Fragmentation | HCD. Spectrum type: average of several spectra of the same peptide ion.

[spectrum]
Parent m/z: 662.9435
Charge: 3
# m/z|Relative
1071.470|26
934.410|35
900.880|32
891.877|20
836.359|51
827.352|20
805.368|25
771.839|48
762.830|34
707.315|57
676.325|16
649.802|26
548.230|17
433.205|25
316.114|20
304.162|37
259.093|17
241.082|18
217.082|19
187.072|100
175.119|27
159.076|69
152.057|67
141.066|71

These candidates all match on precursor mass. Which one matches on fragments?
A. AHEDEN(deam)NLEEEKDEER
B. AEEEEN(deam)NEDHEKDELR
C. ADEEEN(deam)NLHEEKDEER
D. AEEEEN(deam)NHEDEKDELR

The answer is C, ADEEEN(deam)NLHEEKDEER.

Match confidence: 90%
Other candidates: ADEEENN(deam)LHEEKDEER (10%)
Assigned peaks (best match):
175.119: y(1)
304.162: y(2)
433.205: y(3)
548.230: y(4)
676.325: y(5)
805.368: y(6)
934.410: y(7)
1071.470: y(8)
649.802: y(10)²⁺
707.315: y(11)²⁺
771.839: y(12)²⁺
836.359: y(13)²⁺
900.880: y(14)²⁺
187.072: b(2)
316.114: b(3)
762.830: y(12)-H2O²⁺
827.352: y(13)-H2O²⁺
891.877: y(14)-H2O²⁺
159.076: a(2)
241.082: int. EE-H2O
259.093: int. EE